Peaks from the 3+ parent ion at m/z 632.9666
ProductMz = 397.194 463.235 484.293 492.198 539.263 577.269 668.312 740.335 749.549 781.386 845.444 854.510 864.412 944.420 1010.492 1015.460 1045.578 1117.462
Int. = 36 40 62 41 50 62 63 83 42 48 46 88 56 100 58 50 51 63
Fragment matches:
mz,ion
577.269,y5
740.335,y6
944.420,y8
1015.460,y9
539.263,b6
781.386,b8
1010.492,b11
864.412,b9-H2O
Call: TASHAAELTAGFYNSSNR
Conf.: 90%
Not ruled out: -
Elemental formula: C80H121N25O29
Monoisotopic mass: 1895.8762 Da
Error: +0.9 ppm
Explained intensity: 49%
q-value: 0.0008
Neutral mass: 1895.878 Da
Order taken from the database: T1-A6, E7-L8, N14-R18

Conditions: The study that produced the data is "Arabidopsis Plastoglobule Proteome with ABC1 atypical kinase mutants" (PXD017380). Species of origin: Arabidopsis thaliana. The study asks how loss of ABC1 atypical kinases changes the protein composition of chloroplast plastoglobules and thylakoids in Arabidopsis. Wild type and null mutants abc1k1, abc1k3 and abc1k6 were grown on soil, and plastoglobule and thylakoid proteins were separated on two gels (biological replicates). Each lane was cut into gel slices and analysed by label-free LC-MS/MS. The sample: strain: Col-0; time: 2.5 weeks growth; medium: soil, 16 hour photoperiod. Cleavage enzyme: trypsin. Mass spectrometer: Q Exactive.